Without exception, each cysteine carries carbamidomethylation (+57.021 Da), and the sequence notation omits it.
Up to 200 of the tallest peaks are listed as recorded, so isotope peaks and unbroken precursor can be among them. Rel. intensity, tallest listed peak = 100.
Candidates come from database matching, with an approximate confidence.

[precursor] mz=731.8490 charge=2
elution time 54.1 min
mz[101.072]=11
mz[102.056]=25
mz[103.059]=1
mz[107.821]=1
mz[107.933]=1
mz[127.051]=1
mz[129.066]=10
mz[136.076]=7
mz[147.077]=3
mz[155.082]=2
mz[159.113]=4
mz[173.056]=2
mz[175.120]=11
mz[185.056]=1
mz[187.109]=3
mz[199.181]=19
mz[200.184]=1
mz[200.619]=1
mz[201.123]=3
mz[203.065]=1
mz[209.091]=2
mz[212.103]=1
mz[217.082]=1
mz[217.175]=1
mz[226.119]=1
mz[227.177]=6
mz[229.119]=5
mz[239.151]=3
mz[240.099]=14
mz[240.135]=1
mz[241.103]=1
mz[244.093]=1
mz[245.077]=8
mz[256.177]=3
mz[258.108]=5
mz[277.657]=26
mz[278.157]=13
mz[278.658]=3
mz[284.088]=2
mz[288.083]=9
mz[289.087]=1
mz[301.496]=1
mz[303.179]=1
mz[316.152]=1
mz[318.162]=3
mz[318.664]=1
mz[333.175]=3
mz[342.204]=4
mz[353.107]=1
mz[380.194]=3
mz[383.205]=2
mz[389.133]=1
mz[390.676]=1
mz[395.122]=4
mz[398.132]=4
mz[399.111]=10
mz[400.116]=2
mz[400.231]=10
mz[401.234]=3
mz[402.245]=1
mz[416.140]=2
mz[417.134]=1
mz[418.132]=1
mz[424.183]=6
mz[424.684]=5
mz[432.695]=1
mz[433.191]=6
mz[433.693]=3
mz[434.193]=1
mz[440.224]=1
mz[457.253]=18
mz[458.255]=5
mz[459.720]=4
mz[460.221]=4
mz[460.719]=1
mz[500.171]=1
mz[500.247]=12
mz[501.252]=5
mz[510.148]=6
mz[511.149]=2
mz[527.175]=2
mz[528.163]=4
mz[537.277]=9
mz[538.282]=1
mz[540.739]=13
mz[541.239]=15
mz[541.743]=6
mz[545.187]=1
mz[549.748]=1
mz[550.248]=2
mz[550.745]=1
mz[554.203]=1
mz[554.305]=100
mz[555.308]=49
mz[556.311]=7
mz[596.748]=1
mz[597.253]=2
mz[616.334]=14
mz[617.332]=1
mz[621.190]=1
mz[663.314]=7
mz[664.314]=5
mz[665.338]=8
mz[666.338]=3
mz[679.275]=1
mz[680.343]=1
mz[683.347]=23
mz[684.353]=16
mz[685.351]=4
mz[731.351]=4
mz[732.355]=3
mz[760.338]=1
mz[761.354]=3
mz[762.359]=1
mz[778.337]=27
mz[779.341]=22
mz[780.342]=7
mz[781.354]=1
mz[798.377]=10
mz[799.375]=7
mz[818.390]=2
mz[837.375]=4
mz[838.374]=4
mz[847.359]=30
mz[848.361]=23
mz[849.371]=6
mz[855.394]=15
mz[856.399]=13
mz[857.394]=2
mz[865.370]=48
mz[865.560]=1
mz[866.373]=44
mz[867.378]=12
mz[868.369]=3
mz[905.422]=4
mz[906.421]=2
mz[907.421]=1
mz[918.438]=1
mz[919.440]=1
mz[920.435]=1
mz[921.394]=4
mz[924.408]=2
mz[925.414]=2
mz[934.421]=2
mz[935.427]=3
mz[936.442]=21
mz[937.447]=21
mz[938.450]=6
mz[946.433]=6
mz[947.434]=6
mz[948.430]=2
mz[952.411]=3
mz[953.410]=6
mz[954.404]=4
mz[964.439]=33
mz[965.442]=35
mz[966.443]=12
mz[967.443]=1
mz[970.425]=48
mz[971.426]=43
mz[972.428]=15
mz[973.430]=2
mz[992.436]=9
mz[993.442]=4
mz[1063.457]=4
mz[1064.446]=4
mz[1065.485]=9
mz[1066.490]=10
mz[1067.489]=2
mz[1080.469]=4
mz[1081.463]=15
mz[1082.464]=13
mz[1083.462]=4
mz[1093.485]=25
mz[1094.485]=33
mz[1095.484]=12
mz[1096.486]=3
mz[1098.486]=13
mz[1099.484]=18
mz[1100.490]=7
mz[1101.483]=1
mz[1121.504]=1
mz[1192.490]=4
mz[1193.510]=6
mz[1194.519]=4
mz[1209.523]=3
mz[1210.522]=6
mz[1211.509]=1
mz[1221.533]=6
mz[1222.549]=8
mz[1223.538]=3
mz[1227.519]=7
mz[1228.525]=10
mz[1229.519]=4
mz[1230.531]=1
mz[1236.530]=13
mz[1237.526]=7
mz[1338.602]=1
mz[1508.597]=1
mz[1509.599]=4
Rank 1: IIDESSSDPSVADK
Chance of being right: 90%
PTMs: none
Error: -0.0 ppm
Cleavages seen: 7 of 13
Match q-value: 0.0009
Stretches of unproven order: S7-D8, P9-V11, A12-K14
Peak assignments:
102.056 → Imm-E
103.059 → Imm-E M+1
199.181 → a2
200.184 → a2 M+1
227.177 → b2
316.152 → y3-NH3
333.175 → y3
342.204 → b3
616.334 → y6
617.332 → y6 M+1
818.390 → y8
847.359 → b8
848.361 → b8 M+1
849.371 → b8 M+2
905.422 → y9
906.421 → y9 M+1
907.421 → y9 M+2
992.436 → y10
993.442 → y10 M+1
1121.504 → y11
1236.530 → y12
1237.526 → y12 M+1

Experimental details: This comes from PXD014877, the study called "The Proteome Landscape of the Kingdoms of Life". Recorded for this sample: organism: Gallus gallus; fraction: high-pH fraction 7. Peptides were produced with trypsin as the protease. The instrument was Q Exactive, and the fragmentation method was HCD.